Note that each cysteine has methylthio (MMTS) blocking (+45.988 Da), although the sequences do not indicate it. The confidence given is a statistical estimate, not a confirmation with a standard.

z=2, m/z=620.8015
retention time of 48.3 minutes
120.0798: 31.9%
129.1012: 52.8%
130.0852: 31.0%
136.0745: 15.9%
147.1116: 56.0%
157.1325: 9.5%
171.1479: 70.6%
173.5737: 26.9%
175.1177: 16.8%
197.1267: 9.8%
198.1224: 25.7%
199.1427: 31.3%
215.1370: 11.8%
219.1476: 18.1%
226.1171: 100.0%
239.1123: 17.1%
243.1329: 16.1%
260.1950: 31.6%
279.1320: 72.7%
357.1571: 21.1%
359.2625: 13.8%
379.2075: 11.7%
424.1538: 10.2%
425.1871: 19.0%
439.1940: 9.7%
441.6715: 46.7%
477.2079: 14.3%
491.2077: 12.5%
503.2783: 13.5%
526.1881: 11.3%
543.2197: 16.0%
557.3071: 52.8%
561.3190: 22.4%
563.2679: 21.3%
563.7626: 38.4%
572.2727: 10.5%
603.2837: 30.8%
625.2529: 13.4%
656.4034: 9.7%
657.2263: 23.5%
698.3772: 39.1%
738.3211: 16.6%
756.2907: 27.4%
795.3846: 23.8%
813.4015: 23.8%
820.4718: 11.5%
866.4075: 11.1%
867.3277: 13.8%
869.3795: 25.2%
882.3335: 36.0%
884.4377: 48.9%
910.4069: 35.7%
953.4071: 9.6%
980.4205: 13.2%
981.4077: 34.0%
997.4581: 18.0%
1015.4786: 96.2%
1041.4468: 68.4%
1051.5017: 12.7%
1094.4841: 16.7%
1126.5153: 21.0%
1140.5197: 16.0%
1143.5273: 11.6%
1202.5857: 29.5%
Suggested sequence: PQMADHSDVLK [0.99]
Modifications: none
Calculated monoisotopic mass: 1239.5918 Da
Precursor mass error: -2.7 ppm
Share of listed intensity explained: 49%
Bonds covered: 9 of 10
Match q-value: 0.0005
Specificity: one end was not made by the enzyme
What each peak is: 226.12 (b2); 1015.48 (y9); 147.11 (y1); 129.10 (y1-H2O); 884.44 (y8); 441.67 (b8^2+); 698.38 (y6); 563.76 (y10-NH3^2+); 882.33 (b8); 981.41 (b9); 260.20 (y2); 130.09 (y1-NH3); 198.12 (a2); 813.40 (y7); 561.32 (y5); 563.27 (y10-H2O^2+); 357.16 (b3); 1126.52 (y10-NH3); 1094.48 (b10); 543.22 (b5); 359.26 (y3); 491.21 (b9^2+); 1143.53 (y10); 526.19 (b5-NH3); 572.27 (y10^2+); 953.41 (a9)

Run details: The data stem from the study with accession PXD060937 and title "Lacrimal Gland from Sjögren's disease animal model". The sample material stems from Mus musculus. Sample conditions: material: lacrimal gland; strain: BALB/c; health: healthy control; time: 38 weeks of age; extract: urea lysate, S-Trap tryptic digest. Proteins were digested with trypsin. Fragment spectra were generated by HCD and measured on Orbitrap Fusion ETD.